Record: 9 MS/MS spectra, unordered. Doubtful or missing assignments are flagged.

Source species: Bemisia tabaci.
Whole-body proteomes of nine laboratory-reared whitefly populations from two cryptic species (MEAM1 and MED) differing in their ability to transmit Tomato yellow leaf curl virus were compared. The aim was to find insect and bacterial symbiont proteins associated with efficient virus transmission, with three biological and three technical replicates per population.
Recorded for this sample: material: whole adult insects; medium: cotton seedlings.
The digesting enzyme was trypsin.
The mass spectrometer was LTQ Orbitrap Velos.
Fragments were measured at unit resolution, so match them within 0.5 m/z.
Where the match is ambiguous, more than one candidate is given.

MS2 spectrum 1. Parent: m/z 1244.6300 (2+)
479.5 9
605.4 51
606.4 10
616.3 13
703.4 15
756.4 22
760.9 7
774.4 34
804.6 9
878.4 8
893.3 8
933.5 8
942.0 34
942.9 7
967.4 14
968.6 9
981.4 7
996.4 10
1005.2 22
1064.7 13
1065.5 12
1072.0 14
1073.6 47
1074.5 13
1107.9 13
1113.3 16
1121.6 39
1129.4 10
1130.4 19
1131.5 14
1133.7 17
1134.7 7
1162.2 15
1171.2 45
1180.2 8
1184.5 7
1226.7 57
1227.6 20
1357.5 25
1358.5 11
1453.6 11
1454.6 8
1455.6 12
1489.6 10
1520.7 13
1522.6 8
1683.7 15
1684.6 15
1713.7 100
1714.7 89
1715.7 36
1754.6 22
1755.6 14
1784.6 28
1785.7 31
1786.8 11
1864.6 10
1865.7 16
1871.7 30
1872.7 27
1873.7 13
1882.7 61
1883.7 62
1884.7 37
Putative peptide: VLEHHSAPQMINYYAQPYVVK at M+1
Estimated confidence: almost certain, 99%
Runners-up: n/a
Explained intensity: 68%
Assignments: y5 605.4; y5 M+1 606.4; b5 616.3; b6 703.4; b13^2 760.9; b7 774.4; y15^2 893.3; b16^2 942.0; y8 967.4; y8 M+1 968.6; b9-H2O 981.4; y17^2 1005.2; b18^2 1072.0; y18^2 1073.6; b10-NH3 or y9-NH3 1113.3; b19^2 1121.6; y9 or b10 1130.4; b20^2 1171.2; y11 or b12 1357.5; b13 1520.7; b14 1683.7; b14 M+1 1684.6; y14 1713.7; y14 M+1 1714.7; b15 1754.6; b15 M+1 1755.6; y15 1784.6; y15 M+1 1785.7; b16-NH3 1865.7; y16 1871.7; y16 M+1 1872.7; b16 1882.7; b16 M+1 1883.7

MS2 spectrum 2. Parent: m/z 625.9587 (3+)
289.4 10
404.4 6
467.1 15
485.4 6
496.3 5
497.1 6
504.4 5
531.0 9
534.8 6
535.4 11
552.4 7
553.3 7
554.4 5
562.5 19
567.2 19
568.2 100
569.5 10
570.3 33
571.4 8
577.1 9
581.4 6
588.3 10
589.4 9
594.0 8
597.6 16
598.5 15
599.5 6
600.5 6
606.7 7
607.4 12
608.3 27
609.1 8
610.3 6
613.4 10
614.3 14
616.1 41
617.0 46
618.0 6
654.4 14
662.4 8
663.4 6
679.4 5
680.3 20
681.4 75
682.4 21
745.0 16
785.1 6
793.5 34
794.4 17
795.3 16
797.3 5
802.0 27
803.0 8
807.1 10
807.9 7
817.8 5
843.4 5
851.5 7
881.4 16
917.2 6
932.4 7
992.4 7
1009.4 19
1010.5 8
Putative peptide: GDVNNQWKHDLYDGGR at M+2
Estimated confidence: almost certain, 99%
Runners-up: n/a
Explained intensity: 33%
Assignments: y3 289.4; y8^2 467.1; y9^2 531.0; y5 567.2; y14^3 568.2; b10^2 597.6; b11^2 654.4; y6-H2O 662.4; y6 680.3; y12^2 745.0; b13^2 793.5; b7-NH3 797.3; y13^2 802.0; y14^2 851.5; y8 932.4

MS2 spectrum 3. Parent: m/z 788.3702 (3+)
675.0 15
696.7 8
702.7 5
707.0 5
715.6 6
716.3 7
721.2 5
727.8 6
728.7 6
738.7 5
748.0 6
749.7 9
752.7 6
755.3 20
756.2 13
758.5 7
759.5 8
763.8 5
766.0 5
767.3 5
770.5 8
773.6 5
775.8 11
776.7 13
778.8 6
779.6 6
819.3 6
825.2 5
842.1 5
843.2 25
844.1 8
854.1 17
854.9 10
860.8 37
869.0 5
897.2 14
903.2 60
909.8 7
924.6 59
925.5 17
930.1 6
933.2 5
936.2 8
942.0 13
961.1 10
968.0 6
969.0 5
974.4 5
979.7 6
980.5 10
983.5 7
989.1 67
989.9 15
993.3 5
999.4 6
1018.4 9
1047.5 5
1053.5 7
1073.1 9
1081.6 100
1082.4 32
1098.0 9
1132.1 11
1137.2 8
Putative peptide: VTGQEYDDFIDEFMQAAVKR at M+1
Estimated confidence: about even, 50%
Runners-up: n/a
Assignments: y19^3 755.3; y14^2 843.2; y15^2 924.6; y16^2 989.1; y18^2 1081.6; y19^2 1132.1

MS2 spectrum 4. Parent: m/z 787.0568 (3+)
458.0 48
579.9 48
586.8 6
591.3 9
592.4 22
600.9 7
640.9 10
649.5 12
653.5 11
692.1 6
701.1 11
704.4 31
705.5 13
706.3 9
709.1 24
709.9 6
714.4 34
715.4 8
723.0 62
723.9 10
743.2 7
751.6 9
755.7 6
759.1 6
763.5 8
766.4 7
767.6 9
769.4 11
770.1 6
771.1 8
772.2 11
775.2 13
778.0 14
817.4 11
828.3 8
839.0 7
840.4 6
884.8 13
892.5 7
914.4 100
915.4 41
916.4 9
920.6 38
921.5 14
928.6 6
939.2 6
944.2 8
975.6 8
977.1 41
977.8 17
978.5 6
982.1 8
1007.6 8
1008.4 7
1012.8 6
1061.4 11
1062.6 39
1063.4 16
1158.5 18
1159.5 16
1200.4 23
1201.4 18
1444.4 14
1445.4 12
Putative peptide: AYGNLPHEGNFPFPIIDDVSR at M+1
Estimated confidence: almost certain, 98%
Runners-up: n/a
Explained intensity: 61%
Assignments: y8^2 or y4-H2O 458.0; y10^2 579.9; y5 591.3; b11^2 600.9; b12^2 649.5; y11^2 653.5; y6 704.4; y6 M+1 705.5; b13^2 723.0; b14^2 771.1; y7 817.4; b16^2 884.8; y8 914.4; y8 M+1 915.4; y16^2 920.6; b9 939.2; y17^2 977.1; y9 1061.4; y19^2 1062.6; y10 1158.5; b11 1200.4; b11 M+1 1201.4; b13 1444.4; b13 M+1 1445.4

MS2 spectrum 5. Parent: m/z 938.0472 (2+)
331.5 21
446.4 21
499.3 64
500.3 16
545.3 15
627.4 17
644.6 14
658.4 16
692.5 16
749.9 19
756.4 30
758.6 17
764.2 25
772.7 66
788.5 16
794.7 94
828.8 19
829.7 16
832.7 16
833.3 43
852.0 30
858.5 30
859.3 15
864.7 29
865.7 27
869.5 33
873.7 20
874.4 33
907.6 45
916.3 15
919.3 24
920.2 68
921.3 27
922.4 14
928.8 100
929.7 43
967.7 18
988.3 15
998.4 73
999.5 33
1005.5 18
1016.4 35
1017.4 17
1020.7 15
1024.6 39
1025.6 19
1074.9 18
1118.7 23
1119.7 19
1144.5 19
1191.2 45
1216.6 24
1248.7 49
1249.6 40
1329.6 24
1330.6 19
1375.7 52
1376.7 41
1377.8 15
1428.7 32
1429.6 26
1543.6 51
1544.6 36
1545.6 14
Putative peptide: NRIDKELFSLLVDLAK at M+1
Estimated confidence: almost certain, 99%
Runners-up: n/a
Explained intensity: 49%
Assignments: y4 446.4; b4 499.3; b4 M+1 500.3; y5 545.3; b5 627.4; y6 658.4; b6 756.4; b13^2 772.7; y8 858.5; b15^2 864.7; b7 869.5; prec-H2O^2 928.8; b8-H2O 998.4; b8-H2O M+1 999.5; y9 1005.5; b8 1016.4; b8 M+1 1017.4; y10 1118.7; y10 M+1 1119.7; b10 1216.6; b11 1329.6; b11 M+1 1330.6; y12 1375.7; y12 M+1 1376.7; b12 1428.7; b12 M+1 1429.6; b13 1543.6; b13 M+1 1544.6

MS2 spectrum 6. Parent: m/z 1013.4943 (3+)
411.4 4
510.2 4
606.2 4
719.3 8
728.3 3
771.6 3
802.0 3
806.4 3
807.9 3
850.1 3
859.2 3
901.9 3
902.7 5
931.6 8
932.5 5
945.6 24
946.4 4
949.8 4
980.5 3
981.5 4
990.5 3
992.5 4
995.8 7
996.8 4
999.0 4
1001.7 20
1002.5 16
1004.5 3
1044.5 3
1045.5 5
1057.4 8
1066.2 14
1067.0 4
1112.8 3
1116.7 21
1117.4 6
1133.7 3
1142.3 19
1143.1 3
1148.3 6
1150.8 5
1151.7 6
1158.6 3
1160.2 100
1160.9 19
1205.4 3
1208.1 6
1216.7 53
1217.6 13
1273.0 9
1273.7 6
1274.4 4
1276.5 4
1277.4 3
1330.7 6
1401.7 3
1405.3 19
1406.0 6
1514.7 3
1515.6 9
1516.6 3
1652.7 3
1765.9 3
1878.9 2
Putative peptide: VEC[Methylthio]DLLSTQLSSLINVASNYLNAGMHAK at M+1
Estimated confidence: almost certain, 99%
Runners-up: n/a
Explained intensity: 58%
Assignments: b5 606.2; b6 719.3; y7 728.3; y15^2 802.0; b7 806.4; y17^2 901.9; y26-NH3^3 or y26-H2O^3 931.6; y18^2 945.6; y19^2 1001.7; y9 1004.5; y20-H2O^2 or y20-NH3^2 1057.4; y20^2 1066.2; y21^2 1116.7; b10 1148.3; y22^2 1160.2; y11 1205.4; y23^2 1216.7; y24^2 1273.0; y25^2 1330.7; y26^2 1405.3

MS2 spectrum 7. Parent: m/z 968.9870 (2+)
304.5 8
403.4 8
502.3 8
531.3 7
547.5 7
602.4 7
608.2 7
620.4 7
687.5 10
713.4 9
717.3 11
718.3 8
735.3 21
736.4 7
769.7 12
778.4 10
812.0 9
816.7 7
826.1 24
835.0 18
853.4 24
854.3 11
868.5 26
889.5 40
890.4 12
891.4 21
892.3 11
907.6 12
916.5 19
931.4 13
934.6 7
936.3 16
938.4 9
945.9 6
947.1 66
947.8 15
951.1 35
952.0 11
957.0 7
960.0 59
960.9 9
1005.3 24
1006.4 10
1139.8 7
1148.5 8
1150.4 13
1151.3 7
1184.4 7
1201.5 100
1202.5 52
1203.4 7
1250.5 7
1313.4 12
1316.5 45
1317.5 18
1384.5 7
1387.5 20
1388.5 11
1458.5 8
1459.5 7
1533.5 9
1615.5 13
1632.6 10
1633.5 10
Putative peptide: TVNYAADPVNGFNAVVER at M+1
Estimated confidence: highly likely, 90%
Runners-up: TVNYAADPVN[Deamidated]GFNAVVER [less likely, 10%]
Either deamidation, or the instrument picked a heavier isotope.
Explained intensity: 45%
Assignments (top candidate): y4 502.3; b5-H2O 531.3; b6 620.4; y6 687.5; b7-H2O 717.3; b7 735.3; b7 M+1 736.4; y16^2 868.5; y8 891.4; y8 M+1 892.3; b9 931.4; y9 1005.3; y9 M+1 1006.4; y11-NH3 1184.4; y11 1201.5; y11 M+1 1202.5; y12 1316.5; y12 M+1 1317.5; y13 1387.5; y13 M+1 1388.5; y14 1458.5; y14 M+1 1459.5; b15 1533.5; b16 1632.6; b16 M+1 1633.5

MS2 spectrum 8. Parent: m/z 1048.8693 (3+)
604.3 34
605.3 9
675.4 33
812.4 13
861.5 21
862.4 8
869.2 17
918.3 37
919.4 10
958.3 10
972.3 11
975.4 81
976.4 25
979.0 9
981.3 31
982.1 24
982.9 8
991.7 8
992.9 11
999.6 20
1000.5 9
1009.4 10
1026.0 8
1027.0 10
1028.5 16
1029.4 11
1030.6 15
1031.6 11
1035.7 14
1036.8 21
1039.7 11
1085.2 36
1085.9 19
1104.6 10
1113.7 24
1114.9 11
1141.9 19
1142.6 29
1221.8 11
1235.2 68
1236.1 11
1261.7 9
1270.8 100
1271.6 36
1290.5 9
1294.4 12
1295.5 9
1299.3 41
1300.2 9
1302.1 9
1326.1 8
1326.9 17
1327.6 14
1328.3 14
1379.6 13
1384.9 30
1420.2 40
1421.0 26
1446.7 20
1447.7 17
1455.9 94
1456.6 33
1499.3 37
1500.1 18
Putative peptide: LISQVGAALENNKLDAVIC[Methylthio]VAGGWAGGNAASK at M+1
Estimated confidence: almost certain, 99%
Runners-up: n/a
Explained intensity: 63%
Assignments: y7 604.3; y7 M+1 605.3; y8 675.4; y9 861.5; y9 M+1 862.4; b17^2 869.2; y10 918.3; y10 M+1 919.4; y11 975.4; y11 M+1 976.4; y12-H2O 1028.5; y12-H2O M+1 1029.4; b21^2 1085.2; b22-H2O^2 1104.6; b22^2 1113.7; b23^2 1142.6; b24^2 1235.2; b25-H2O^2 1261.7; b25^2 1270.8; y14 1294.4; y14 M+1 1295.5; b26^2 1299.3; y27^2 1302.1; b27^2 1327.6; b28^2 1384.9; b29^2 1420.2; b30-H2O^2 1446.7; b30^2 1455.9; b31^2 1499.3

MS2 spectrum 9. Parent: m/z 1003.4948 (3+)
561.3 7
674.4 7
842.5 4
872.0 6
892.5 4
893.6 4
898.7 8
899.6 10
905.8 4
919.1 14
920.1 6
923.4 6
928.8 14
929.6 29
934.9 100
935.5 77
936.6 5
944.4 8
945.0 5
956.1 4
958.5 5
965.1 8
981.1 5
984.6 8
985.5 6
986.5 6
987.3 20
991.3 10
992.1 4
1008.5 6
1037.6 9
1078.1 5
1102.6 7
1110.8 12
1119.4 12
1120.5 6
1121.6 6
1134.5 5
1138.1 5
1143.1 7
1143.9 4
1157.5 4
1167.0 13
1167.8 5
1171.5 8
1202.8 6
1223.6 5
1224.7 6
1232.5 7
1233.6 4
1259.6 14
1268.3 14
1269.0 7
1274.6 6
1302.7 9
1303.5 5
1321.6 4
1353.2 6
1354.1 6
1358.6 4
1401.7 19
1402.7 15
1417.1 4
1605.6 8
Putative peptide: GYFFLEYASPTIAQN[Deamidated]AVSIYNNAPLDK at M+1
Estimated confidence: about even, 40%
Runners-up: GYFFLEYASPTIAQNAVSIYNNAPLDK at M+2 [less likely, 10%]
Either deamidation, or the instrument picked a heavier isotope.
Assignments (top candidate): y8 934.9; b18^2 981.1; b8 991.3; b8 M+1 992.1; b19^2 1037.6; b20^2 1119.4; y10 1134.5; b10-H2O 1157.5; b21-H2O^2 1167.0; b23-H2O^2 or b11-NH3 1259.6; y13-H2O 1401.7; y13-H2O M+1 1402.7